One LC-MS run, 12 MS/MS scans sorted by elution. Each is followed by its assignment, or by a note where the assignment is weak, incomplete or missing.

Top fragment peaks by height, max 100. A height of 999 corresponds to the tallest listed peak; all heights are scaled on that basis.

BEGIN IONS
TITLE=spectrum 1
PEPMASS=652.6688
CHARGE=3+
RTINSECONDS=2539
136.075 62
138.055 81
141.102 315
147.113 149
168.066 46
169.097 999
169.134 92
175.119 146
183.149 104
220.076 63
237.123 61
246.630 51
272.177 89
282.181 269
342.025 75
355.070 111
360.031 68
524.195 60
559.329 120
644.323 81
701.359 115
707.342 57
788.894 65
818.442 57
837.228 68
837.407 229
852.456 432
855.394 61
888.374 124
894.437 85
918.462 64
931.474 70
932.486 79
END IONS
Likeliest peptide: [Delta:H(2)C(2)]-AALKTASDFISKM[Oxidation]DYPR
Chance of being right: 30%
Assigned peaks: 169.097 b(2) | 141.102 a(2) | 282.181 b(3) | 175.119 y(1) | 272.177 y(2) | 894.437 y(15) 2+ | 932.486 b(9) M+1 | 931.474 b(9) | 136.075 imm(Y)

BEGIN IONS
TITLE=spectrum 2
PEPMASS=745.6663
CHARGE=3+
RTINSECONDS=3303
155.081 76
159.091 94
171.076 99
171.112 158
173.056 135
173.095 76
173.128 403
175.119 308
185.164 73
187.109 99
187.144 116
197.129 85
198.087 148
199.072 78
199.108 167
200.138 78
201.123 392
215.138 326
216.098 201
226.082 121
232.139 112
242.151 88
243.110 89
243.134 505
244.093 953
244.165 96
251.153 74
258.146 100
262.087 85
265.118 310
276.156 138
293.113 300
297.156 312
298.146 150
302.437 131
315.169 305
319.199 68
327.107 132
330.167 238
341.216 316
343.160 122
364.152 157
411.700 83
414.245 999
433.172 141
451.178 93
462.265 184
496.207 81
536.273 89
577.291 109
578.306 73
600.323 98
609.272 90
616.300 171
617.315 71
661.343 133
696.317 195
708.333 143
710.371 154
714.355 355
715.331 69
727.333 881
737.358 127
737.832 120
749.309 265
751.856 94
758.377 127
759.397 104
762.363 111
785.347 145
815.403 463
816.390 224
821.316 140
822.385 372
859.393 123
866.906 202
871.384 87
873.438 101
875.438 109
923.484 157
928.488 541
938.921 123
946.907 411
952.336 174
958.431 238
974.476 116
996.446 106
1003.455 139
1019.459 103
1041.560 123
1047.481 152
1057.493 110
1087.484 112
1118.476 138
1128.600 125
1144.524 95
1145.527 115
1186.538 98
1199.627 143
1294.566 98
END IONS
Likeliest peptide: GDAVC[Carbamidomethyl]TESGWRPLPSC[Carbamidomethyl]E[Carbamidomethyl]EK
Chance of being right: 40%
Assigned peaks: 244.093 b(3) | 946.907 y(15) 2+ | 816.390 y(13) 2+ | 866.906 y(14) 2+ | 216.098 a(3) | 708.333 y(11) 2+ | 276.156 y(2) | 173.056 b(2) | 343.160 b(4) | 226.082 b(3)-H2O | 996.446 y(16) 2+ | 258.146 y(2)-H2O | 159.091 imm(W) | 751.856 y(12) 2+ | 715.331 b(13) 2+

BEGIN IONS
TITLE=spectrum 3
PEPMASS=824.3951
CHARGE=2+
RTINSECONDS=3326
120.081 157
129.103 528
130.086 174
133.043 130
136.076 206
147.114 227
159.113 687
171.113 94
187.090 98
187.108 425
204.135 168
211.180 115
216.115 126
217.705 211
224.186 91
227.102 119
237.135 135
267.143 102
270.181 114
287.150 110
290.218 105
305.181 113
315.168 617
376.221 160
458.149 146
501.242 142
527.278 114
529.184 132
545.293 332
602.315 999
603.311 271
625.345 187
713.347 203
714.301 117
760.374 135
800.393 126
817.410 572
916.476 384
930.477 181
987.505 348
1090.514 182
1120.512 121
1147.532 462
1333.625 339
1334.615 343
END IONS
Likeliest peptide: not identified

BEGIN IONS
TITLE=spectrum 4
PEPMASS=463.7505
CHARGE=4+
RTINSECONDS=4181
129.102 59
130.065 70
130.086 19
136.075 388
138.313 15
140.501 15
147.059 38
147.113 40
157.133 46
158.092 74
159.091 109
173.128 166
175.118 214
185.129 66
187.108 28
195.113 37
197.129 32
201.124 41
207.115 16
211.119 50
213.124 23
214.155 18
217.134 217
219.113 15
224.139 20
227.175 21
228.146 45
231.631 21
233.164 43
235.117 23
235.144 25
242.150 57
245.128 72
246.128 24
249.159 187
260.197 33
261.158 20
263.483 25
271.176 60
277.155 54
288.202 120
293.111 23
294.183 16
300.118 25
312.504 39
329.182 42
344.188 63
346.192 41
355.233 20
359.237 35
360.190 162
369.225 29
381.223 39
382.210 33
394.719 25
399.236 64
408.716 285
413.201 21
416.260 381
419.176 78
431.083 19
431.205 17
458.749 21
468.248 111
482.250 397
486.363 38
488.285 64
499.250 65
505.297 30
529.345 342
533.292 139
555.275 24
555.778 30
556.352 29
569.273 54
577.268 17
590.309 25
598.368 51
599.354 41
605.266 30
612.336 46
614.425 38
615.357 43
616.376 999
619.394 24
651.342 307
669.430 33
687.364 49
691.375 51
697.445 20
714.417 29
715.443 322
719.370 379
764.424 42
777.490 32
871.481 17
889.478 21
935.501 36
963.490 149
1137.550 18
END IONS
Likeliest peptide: unknown

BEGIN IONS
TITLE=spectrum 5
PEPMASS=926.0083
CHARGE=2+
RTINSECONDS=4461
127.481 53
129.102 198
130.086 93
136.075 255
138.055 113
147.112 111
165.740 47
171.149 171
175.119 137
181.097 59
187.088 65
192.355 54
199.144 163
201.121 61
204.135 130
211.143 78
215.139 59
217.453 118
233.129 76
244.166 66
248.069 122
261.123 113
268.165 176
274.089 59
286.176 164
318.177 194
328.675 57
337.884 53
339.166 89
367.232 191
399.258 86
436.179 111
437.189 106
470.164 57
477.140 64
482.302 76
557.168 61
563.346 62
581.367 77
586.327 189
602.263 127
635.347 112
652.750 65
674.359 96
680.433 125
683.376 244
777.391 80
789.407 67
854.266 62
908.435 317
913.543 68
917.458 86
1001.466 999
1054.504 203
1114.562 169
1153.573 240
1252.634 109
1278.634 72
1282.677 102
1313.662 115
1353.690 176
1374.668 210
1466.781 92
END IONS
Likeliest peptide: VVSVLTVVHQD[Carbamidomethyl]WLNGK
Chance of being right: 35%
Alternative assignments: VVSVLTVVH[Carbamidomethyl]QDWLNGK (10%)
Assigned peaks (best match): 1153.573 y(9) | 1054.504 y(8) | 129.102 y(1)-H2O | 318.177 y(3) | 367.232 b(4)-H2O | 268.165 b(3)-H2O | 1353.690 y(11) | 171.149 a(2) | 286.176 b(3) | 199.144 b(2) | 204.135 y(2) | 680.433 b(7)-H2O | 147.112 y(1) | 1252.634 y(10) | 130.086 y(1)-NH3 | 1466.781 y(12) | 917.458 y(7) | 399.258 int VSVL | 581.367 b(6)-H2O

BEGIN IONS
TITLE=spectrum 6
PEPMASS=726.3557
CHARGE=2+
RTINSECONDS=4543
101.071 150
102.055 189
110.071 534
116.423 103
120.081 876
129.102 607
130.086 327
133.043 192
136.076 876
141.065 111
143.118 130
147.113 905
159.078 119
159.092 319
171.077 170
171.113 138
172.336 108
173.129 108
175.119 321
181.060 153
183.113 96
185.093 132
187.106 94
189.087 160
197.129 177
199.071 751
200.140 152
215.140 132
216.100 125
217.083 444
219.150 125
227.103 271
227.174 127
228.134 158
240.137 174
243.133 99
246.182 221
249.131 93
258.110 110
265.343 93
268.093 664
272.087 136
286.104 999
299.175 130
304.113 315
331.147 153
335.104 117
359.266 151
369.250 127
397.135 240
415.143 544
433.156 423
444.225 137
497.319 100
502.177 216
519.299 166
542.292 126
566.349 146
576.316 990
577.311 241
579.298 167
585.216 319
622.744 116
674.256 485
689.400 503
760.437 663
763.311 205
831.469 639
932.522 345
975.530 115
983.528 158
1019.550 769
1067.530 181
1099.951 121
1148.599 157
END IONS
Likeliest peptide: [Formyl]-STSESTAALGC[Carbamidomethyl]LVK
Chance of being right: 70%
Alternative assignments: S[Formyl]TSESTAALGC[Carbamidomethyl]LVK (10%); ST[Formyl]SESTAALGC[Carbamidomethyl]LVK (5%)
Assigned peaks (best match): 286.104 b(3)-H2O | 576.316 y(5) | 147.113 y(1) | 1019.550 y(10) | 199.071 b(2)-H2O | 760.437 y(7) | 831.469 y(8) | 129.102 y(1)-H2O | 415.143 b(4)-H2O | 689.400 y(6) | 674.256 b(7)-H2O | 217.083 b(2) | 433.156 b(4) | 932.522 y(9) | 130.086 y(1)-NH3 | 304.113 b(3) | 246.182 y(2) | 502.177 b(5)-H2O | 763.311 b(8) | 133.043 imm(C(cam)) | 102.055 imm(E) | 519.299 y(4) | 189.087 a(2) | 1148.599 y(11) | 359.266 y(3) | 171.113 int LG | 444.225 int LGC[Carbamidomethyl]L | 143.118 int LG-CO

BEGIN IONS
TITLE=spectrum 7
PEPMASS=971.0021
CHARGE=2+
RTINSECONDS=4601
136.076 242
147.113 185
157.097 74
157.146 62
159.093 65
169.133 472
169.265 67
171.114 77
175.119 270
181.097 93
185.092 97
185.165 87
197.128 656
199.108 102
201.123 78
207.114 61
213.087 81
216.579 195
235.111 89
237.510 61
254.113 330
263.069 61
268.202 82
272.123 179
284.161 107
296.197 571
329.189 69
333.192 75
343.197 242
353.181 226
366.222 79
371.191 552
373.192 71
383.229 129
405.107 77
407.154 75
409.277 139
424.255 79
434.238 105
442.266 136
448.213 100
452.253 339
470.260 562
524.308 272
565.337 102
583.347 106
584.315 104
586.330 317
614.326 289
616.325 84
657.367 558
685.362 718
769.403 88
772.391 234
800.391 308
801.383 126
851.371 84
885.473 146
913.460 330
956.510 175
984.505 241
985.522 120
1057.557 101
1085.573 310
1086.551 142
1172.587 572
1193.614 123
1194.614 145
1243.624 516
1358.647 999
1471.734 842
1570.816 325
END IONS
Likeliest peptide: SSPVVIDAS[Formyl]TAIDAPSNLR
Chance of being right: 55%
Alternative assignments: SSPVVIDAST[Formyl]AIDAPSNLR (25%); SSPVVIDASTAIDAPS[Formyl]NLR (10%)
Assigned peaks (best match): 1358.647 y(13) | 1471.734 y(14) | 197.128 int PV | 1172.587 y(11) | 296.197 int PVV | 470.260 b(5) | 657.367 y(6) | 371.191 b(4) | 1243.624 y(12) | 169.133 int PV-CO | 452.253 b(5)-H2O | 254.113 b(3)-H2O | 1570.816 y(15) | 586.330 y(5) | 524.308 int PVVID | 175.119 y(1) | 343.197 a(4) | 772.391 y(7) | 353.181 b(4)-H2O | 272.123 b(3) | 956.510 y(9) | 885.473 y(8) | 409.277 int PVVI | 442.266 a(5) | 383.229 int SPVV | 284.161 int SPV | 583.347 b(6) | 565.337 b(6)-H2O | 1057.557 y(10) | 185.092 int SP | 769.403 b(8) | 157.097 int SP-CO

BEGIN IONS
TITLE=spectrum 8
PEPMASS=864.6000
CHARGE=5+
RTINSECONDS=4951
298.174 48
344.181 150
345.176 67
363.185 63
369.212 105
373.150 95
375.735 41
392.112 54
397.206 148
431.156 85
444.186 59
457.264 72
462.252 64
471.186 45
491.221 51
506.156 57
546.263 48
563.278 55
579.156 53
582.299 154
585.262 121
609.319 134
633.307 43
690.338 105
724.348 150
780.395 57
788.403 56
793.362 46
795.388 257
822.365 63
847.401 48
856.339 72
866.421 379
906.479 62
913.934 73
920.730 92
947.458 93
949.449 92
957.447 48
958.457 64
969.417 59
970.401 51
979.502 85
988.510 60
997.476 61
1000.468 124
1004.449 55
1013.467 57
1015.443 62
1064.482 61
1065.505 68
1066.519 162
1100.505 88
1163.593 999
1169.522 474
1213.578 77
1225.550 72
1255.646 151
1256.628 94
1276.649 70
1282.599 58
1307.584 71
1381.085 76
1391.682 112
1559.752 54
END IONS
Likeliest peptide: EC[Carbamidomethyl]C[Carbamidomethyl]EK[Trimethyl]PLLEKSHC[Carbamidomethyl]IAEVENDEM[Oxidation]PADLPSLAADFVESK
Chance of being right: 20%
Alternative assignments: EC[Carbamidomethyl]C[Carbamidomethyl]EKPLLEK[Trimethyl]SHC[Carbamidomethyl]IAEVENDEM[Oxidation]PADLPSLAADFVESK (15%)
Assigned peaks (best match): 1163.593 y(11) | 866.421 y(8) | 795.388 y(7) | 582.299 y(11) 2+ | 724.348 y(6) | 397.206 int PADL | 609.319 y(5) | 1391.682 y(13) | 369.212 int PSLA | 920.730 b(22) 3+ | 949.449 b(15) 2+ | 431.156 int M[Oxidation]PAD | 979.502 y(9) | 913.934 b(14) 2+ | 345.176 y(3)-H2O | 462.252 y(4) | 363.185 y(3) | 780.395 y(15) 2+ | 506.156 int NDEM[Oxidation] | 392.112 int DEM[Oxidation] | 579.156 b(4) | 298.174 int LPS | 633.307 b(15) 3+

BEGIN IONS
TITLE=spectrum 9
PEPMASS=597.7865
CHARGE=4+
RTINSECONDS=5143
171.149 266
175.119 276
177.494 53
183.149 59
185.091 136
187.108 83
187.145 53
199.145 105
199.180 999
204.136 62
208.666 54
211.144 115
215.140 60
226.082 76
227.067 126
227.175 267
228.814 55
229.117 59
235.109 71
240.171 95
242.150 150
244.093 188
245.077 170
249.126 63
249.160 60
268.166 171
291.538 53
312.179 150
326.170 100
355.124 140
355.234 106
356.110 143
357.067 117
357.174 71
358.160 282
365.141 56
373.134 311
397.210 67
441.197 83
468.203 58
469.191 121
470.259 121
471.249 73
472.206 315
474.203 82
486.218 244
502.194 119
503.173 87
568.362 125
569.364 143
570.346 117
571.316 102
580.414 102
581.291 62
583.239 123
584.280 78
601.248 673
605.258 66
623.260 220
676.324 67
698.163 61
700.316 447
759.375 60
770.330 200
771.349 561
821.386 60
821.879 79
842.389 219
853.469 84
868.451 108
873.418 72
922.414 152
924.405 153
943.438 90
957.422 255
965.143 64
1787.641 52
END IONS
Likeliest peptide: LLQDEFPGIPSPLDAAVEC[Carbamidomethyl]HR + an aluminium ion in place of three protons (+23.958 Da) (site open)
Chance of being right: 90%
Assigned peaks: 199.180 a(2) | 601.248 y(4) | 771.349 y(6) | 700.316 y(5) | 472.206 y(3) | 175.119 y(1) | 227.175 b(2) | 957.422 y(8) | 623.260 b(5) | 842.389 y(7) | 770.330 b(6) | 244.093 int QD | 268.166 int PGI | 924.405 b(8) | 242.150 int LQ | 312.179 y(2) | 185.091 int PS | 583.239 y(4)-H2O | 470.259 b(4) | 211.144 int IP | 355.234 b(3) | 326.170 int PLD | 584.280 y(10) 2+ | 357.174 int LQD | 676.324 y(12) 2+ | 397.210 int PLDA | 605.258 b(5)-H2O | 581.291 int PSPLDA | 229.117 int LD | 183.149 int IP-CO

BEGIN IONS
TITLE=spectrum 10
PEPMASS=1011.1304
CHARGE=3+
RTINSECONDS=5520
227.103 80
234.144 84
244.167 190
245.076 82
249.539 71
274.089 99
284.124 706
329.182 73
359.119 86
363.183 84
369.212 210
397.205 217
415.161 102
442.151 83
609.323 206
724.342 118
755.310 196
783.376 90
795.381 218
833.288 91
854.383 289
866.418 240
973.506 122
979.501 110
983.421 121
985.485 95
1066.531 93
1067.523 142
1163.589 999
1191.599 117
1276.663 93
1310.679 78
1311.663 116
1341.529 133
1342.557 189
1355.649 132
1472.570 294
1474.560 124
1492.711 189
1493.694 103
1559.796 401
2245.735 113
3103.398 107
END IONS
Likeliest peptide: SH[Carbamidomethyl]C[Carbamidomethyl]IAEVENDEMPADLPSLAADFVESK
Chance of being right: 40%
Alternative assignments: [Carbamidomethyl]-SHC[Carbamidomethyl]IAEVENDEMPADLPSLAADFVESK (35%)
Assigned peaks (best match): 1163.589 y(11) | 284.124 int PAD | 1559.796 y(15) | 1472.570 b(12) | 854.383 b(7) | 866.418 y(8) | 795.381 y(7) | 397.205 int PADL | 369.212 int PSLA | 609.323 y(5) | 755.310 b(6) | 1341.529 b(11) | 983.421 b(8) | 724.342 y(6) | 979.501 y(9) | 415.161 int MPAD | 1066.531 y(10) | 1276.663 y(12) | 359.119 int END | 234.144 y(2) | 363.183 y(3) | 442.151 b(3) | 245.076 int DE

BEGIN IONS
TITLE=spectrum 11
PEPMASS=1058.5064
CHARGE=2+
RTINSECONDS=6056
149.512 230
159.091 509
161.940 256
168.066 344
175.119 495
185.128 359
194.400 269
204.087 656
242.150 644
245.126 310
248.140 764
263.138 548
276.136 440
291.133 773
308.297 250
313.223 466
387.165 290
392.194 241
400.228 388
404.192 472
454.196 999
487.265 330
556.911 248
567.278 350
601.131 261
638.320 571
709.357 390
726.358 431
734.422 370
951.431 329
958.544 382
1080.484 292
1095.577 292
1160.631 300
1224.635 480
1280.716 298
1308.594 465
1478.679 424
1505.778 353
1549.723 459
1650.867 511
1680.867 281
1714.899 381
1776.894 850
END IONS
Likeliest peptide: [Delta:H(2)C(2)]-TYYIAAVEVEWDYSPQR
Chance of being right: 90%
Error: +1.6 ppm
Cleavages seen: 11 of 16
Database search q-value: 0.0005
Residues the ladder does not order: T1-Y2, E8-V9, W11-Y13, P15-Q16
Assigned peaks: 454.196 b(3) | 291.133 b(2) | 242.150 int AAV | 638.320 b(5) | 263.138 a(2) | 159.091 imm(W) | 175.119 y(1) | 1308.594 y(10) | 1549.723 y(13) | 1478.679 y(12) | 709.357 b(6) | 400.228 y(3) | 567.278 b(4) | 487.265 y(4) | 951.431 y(7) | 1080.484 y(8)

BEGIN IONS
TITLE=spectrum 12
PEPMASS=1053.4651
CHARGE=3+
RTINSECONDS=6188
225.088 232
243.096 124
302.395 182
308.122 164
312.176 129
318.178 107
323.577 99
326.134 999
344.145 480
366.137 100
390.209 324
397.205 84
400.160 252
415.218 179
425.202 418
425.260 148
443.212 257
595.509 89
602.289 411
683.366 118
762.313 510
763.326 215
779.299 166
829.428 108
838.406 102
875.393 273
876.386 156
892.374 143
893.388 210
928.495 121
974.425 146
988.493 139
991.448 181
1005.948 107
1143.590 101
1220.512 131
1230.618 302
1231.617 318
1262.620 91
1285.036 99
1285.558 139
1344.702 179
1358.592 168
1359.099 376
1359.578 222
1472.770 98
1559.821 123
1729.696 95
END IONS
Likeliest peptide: [Delta:H(2)C(2)]-ESTVFEDLSDEAERDEYELLC[Carbamidomethyl]PDNTR
Chance of being right: 40%
Assigned peaks: 326.134 b(3)-H2O | 762.313 y(6) | 344.145 b(3) | 425.202 b(4)-H2O | 602.289 y(5) | 1359.099 y(22) 2+ M+1 | 390.209 y(3) | 875.393 y(7) | 443.212 b(4) | 225.088 b(2)-H2O | 415.218 a(4) | 1358.592 y(22) 2+ | 988.493 y(8) | 1220.512 y(20) 2+ | 243.096 b(2) | 1285.036 y(21) 2+

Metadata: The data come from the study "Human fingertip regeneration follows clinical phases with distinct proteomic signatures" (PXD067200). Source organism: Homo sapiens. The sample: material: wound fluid; clinical group: fingertip amputation wound; treatment: silicone finger cap. Enzyme: trypsin. MS instrument: Q Exactive HF.